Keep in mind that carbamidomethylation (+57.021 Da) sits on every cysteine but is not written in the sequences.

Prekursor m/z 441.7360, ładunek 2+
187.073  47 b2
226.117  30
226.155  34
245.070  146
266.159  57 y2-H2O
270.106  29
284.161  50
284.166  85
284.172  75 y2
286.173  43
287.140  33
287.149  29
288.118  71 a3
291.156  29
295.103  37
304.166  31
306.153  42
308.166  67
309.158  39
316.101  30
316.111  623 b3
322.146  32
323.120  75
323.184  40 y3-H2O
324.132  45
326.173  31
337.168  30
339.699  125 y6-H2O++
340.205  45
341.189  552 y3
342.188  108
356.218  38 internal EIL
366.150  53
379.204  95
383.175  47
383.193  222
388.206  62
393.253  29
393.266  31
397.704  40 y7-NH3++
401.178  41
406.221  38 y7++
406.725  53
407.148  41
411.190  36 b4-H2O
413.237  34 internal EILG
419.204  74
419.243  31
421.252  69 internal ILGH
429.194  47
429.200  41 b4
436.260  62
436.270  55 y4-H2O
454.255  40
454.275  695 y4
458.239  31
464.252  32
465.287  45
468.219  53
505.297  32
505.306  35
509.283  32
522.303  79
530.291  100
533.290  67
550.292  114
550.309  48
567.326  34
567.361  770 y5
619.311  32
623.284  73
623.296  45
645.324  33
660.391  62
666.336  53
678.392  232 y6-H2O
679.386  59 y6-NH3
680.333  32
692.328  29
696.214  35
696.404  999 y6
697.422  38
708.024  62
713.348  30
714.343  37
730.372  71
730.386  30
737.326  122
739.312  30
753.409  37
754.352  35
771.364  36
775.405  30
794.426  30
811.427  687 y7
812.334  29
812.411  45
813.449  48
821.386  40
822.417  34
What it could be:
#1 ADEILGHK: 99%
Modified residues: none
Chemical formula: C38H63N11O13
Calculated mass: 881.4607 Da
Error: -3.7 ppm
From protein: Acetate--CoA ligase [ADP-forming] I (NEF87_001703, A0ABY6HPG9)
Position in protein: 54-61
Taxon: Candidatus Lokiarchaeum
Neutral mass: 881.457 Da
Residues whose order the peaks leave open: H7-K8

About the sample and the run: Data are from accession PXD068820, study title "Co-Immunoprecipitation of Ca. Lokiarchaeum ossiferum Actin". Sampled organism(s): Candidatus Lokiarchaeum ossiferum. The digest was prepared with trypsin. Data were collected on timsTOF HT.